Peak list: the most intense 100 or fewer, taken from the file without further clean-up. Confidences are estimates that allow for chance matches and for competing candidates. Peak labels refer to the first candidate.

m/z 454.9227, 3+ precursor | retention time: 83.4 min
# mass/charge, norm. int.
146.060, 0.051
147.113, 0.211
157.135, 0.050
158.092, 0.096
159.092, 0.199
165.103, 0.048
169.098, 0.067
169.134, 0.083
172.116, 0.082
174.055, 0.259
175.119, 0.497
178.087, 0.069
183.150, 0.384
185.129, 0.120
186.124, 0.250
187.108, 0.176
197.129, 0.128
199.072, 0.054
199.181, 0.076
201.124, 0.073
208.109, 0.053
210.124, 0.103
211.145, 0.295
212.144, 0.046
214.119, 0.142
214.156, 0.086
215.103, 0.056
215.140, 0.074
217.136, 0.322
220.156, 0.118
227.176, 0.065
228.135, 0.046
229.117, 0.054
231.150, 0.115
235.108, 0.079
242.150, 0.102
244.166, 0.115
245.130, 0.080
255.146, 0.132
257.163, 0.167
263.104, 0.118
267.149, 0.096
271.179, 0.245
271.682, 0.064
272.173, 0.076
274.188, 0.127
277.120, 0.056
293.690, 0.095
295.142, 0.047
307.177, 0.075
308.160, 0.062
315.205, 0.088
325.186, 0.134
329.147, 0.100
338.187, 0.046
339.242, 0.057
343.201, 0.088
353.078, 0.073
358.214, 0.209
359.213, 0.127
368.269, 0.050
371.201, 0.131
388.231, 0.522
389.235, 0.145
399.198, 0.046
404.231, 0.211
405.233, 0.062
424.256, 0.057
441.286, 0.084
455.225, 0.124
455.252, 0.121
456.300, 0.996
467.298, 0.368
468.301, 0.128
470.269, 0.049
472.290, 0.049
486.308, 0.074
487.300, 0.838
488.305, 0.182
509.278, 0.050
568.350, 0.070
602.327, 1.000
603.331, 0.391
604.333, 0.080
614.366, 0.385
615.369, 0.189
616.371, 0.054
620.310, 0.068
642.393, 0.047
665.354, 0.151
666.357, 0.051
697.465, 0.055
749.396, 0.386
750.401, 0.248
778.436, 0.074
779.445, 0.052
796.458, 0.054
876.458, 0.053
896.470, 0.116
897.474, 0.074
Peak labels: 175.119 (y1), 274.188 (y2), 388.231 (y3), 487.300 (y4), 602.327 (y5), 749.396 (y6), 896.470 (y7), 257.163 (b3), 467.298 (b5), 614.366 (b6), 876.458 (b8), 158.092 (y1-NH3), 371.201 (y3-NH3), 470.269 (y4-NH3), 169.098 (b4-NH3^2), 329.147 (internal DVN), 339.242 (internal KPI), 358.214 (internal PIF), 486.308 (internal KPIF), 620.310 (internal PIFFD), 389.235 (y3+i), 468.301 (b5+i), 488.305 (y4+i), 603.331 (y5+i), 604.333 (y5+2i), 615.369 (b6+i), 616.371 (b6+2i), 750.401 (y6+i), 897.474 (y7+i)
Suggested sequence: AGKPIFFDVNVR (near certain)
Molecular formula: C64H99N17O16; Calculated mass: 1361.7456 Da; Error: +0.5 ppm; Matched intensity: 45%; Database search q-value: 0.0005; Observed mass: 1361.746 Da

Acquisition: The material is from Bombyx mori. Developmental time course of the silkworm Bombyx mori covering egg, larval, pupal and adult stages, profiled by paired proteomics and 3' RNA-seq from the same whole-animal samples. Five pooled replicates per timepoint were measured by label-free single-shot proteomics to characterise stage-specific protein dynamics and compare them with transcripts and with Drosophila melanogaster. Experimental condition: material: whole animal; time: egg, freshly laid (white); stage: egg. Enzyme used for proteolysis: trypsin. For these measurements the instrument was Orbitrap Exploris 480 and fragmentation was done by HCD.